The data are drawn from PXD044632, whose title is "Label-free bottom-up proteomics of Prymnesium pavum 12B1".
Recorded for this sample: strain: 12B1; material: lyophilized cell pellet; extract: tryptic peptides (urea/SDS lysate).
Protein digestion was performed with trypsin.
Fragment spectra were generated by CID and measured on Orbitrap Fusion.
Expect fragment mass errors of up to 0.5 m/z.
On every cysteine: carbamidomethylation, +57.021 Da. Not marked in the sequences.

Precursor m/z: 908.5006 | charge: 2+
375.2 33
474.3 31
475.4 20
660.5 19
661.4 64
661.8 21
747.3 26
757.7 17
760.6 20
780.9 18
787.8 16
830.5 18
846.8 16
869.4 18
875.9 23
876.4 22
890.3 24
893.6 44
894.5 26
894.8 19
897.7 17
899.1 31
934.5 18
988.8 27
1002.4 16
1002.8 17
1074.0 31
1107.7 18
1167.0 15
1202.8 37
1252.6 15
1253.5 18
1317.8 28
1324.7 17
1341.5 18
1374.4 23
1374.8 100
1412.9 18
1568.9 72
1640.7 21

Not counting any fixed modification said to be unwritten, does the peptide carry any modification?
No, none to report.

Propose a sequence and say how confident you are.
GVVSVGDTVELVGLKDTK
Match confidence: 99%
Other candidates: none in contention

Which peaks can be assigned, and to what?
474.3 = y4-NH3, 661.4 = y6, 760.6 = y7, 780.9 = y15++, 830.5 = y16++, 899.1 = precursor-H2O++, 1002.8 = y9, 1202.8 = y11, 1317.8 = y12, 1374.8 = y13, 1568.9 = b16

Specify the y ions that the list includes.
y6, y7, y9, y11, y12, y13, y15 and y16.

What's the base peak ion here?
The peak at m/z 1374.8 belongs to y13, i.e. the last 13 residues (GDTVELVGLKDTK), charge 1+.

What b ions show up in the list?
b16.